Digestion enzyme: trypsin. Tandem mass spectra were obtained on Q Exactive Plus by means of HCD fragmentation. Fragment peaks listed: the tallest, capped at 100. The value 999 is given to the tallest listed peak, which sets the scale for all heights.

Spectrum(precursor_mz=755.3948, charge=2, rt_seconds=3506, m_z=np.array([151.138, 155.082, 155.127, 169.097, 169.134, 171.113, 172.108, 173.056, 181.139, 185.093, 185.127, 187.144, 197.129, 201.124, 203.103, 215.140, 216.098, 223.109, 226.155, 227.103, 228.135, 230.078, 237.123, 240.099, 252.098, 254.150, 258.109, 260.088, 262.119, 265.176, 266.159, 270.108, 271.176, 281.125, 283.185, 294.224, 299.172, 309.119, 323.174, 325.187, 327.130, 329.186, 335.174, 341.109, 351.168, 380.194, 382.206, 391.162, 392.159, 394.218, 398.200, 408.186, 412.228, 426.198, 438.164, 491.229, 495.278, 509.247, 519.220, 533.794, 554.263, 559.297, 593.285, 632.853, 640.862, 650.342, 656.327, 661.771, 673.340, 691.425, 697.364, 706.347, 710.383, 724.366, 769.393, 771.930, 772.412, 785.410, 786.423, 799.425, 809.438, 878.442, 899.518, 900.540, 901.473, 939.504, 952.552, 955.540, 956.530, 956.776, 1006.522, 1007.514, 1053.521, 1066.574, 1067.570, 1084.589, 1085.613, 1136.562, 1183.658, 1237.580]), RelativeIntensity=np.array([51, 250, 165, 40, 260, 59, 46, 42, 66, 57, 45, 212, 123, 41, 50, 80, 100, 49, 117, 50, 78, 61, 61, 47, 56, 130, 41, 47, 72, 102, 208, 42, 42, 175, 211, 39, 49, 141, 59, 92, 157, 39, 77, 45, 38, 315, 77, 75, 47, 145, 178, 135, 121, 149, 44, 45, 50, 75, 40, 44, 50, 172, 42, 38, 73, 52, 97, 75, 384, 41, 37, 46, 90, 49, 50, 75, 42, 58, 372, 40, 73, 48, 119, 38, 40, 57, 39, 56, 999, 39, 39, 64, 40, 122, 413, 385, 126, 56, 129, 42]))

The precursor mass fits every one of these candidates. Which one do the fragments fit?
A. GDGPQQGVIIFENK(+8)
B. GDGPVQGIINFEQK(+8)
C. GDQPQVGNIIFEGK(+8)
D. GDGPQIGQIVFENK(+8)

Result: B, GDGPVQGIINFEQK(+8). The b and y ions that match come to 6 for A, 17 for B, 2 for C and 6 for D.

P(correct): 0.99
Peaks accounted for:
y8	956.530
y9-NH3	1067.570
y9	1084.589
y5	673.340
y6	786.423
internal PV-CO	169.134
internal GP	155.082
y2	283.185
y2-NH3	266.159
y4	559.297
y1	155.127
b4	327.130
b5	426.198
y3-H2O	394.218
b4-H2O	309.119
b5-H2O	408.186
internal GPV	254.150
y10	1183.658
internal PV	197.129
y9-H2O	1066.574
y3	412.228
y7	899.518
y2-H2O	265.176
internal PVQ	325.187
internal VQ	228.135
internal GPVQ	382.206
internal NFE	391.162
y11++	640.862
internal NF	262.119
b3	230.078
internal GI	171.113
y8-NH3	939.504
y6-NH3	769.393
b6	554.263
internal QGI	299.172
b8	724.366
internal EQ-H2O	240.099
b8-H2O	706.347
y9-H2O++	533.794
internal DGP	270.108
b2	173.056
internal EQ	258.109
internal NFEQ	519.220